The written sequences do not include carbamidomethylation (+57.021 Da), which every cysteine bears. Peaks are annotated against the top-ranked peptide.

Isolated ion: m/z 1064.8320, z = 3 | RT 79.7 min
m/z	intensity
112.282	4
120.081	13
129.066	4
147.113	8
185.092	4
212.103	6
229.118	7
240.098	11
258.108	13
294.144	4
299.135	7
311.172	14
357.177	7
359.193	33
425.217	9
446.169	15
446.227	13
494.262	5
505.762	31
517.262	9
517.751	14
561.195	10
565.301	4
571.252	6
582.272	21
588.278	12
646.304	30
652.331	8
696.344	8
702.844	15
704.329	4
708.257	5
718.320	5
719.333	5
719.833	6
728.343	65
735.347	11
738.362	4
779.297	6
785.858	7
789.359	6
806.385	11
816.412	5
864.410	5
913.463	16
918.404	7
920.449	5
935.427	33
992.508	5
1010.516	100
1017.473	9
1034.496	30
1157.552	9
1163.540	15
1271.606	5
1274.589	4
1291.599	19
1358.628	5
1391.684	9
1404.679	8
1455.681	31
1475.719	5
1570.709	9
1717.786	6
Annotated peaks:
147.11,y1+
359.19,y3+
446.23,y4+
517.26,y5+
646.30,y6+
816.41,y8+
913.46,y9+
1010.52,y10+
505.76,y10++
1157.55,y11+
1271.61,y12+
1358.63,y13+
1455.68,y14+
728.34,y14++
1570.71,y15+
785.86,y15++
1717.79,y16+
212.10,b2+
311.17,b3+
425.22,b4+
588.28,b5+
735.35,b6+
806.39,b7+
935.43,b8+
1034.50,b9+
1163.54,b10+
1291.60,b11+
1404.68,b12+
1475.72,b13+
992.51,y10-H2O+
1391.68,y14-CH4SO+
696.34,y14-CH4SO++
719.33,y14-H2O++
719.83,y14-NH3++
294.14,b3-NH3+
571.25,b5-NH3+
718.32,b6-NH3+
789.36,b7-NH3+
918.40,b8-NH3+
1017.47,b9-NH3+
185.09,int. PS
229.12,int. EV
240.10,int. EQ-H2O
258.11,int. EQ
299.14,int. PSN
357.18,int. VEQ
446.17,int. PSNM[+15.9949]
494.26,int. PPGIE
565.30,int. PPGIEA
120.08,imm F
Candidate: NPVNYFAEVEQLAFDPSNM[+15.9949]PPGIEASPDK (0.99)
Precursor neutral mass: 3191.474 Da

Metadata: Sample from Scophthalmus maximus. Experimental condition: material: liver lipid droplets; time: 48 hours post-injection; treatment: PBS injection (control). The proteins had been digested by trypsin. Mass spectrometer: Q Exactive HF. Fragmentation method: HCD.